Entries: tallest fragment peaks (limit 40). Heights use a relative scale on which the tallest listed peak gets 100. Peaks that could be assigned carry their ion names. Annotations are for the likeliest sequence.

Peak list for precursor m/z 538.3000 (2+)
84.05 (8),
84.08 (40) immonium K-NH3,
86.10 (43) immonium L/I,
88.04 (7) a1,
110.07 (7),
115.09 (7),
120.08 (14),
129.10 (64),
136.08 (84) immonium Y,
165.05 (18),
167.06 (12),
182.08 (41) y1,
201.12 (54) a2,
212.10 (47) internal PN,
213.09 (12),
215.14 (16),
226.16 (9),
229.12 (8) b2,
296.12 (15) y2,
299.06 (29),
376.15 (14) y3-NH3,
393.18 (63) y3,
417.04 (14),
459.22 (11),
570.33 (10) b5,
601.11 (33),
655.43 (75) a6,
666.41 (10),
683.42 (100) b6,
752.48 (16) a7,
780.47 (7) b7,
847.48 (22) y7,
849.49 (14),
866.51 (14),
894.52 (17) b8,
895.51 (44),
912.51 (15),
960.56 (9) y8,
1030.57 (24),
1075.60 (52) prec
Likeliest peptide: DIKRGIPNY - 0.99
Calculated mass: 1074.5822 Da
Precursor error: +3.0 ppm
Backbone bonds with an ion: 6 of 8
Source protein: Ubiquitin recognition factor in ER-associated degradation protein 1 (UFD1, Q92890)
Location: 253-261
Neutral mass: 1074.585 Da
Residues whose order the peaks leave open: K3-G5

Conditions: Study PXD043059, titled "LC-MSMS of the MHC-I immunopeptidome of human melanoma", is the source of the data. organism=Homo sapiens. Peptides analyzed as is, no protease digest. The instrument used was orbitrap.